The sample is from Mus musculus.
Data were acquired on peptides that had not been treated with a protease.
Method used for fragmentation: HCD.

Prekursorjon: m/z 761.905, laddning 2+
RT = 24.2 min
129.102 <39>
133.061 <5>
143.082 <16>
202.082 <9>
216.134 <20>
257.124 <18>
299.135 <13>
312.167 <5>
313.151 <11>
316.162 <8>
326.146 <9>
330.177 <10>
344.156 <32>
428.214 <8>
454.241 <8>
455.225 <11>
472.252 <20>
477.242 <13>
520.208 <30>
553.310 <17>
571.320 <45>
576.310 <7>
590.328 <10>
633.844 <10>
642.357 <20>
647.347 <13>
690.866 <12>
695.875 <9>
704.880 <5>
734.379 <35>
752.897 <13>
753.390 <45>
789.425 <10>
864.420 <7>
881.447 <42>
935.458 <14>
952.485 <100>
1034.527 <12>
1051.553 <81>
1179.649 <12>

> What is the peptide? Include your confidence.
- AANSKVAFSAVRSTN 0.99

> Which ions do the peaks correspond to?
133.06 is y1, 143.08 is b2, 202.08 is internal NS, 216.13 is internal SK, 257.12 is b3, 312.17 is internal NSK-H2O, 316.16 is a4, 326.15 is b4-H2O, 330.18 is internal NSK, 344.16 is b4, 454.24 is b5-H2O, 455.23 is b5-NH3, 472.25 is b5, 477.24 is y4, 553.31 is b6-H2O, 571.32 is b6, 576.31 is y5, 590.33 is y11^2, 633.84 is y12^2, 642.36 is b7, 647.35 is y6, 690.87 is y13^2, 695.88 is b14^2, 734.38 is y7, 752.90 is p-H2O^2, 753.39 is p-NH3^2, 789.43 is b8, 864.42 is y8-NH3, 881.45 is y8, 935.46 is y9-NH3, 952.49 is y9, 1034.53 is y10-NH3, 1051.55 is y10, 1179.65 is y11

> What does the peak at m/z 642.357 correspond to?
The peak at m/z 642.357 is the ion b7, which here means the first 7 residues (AANSKVA), charge 1+.

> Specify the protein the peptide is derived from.
Cerebellin-4 (Cbln4, Q8BME9), residues 63 to 77.

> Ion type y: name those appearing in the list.
y1, y4, y5, y6, y7, y8, y9, y10, y11, y12 and y13.

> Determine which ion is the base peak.
The peak at m/z 952.485 comes from y9, that is, the last 9 residues (AFSAVRSTN), charge 1+.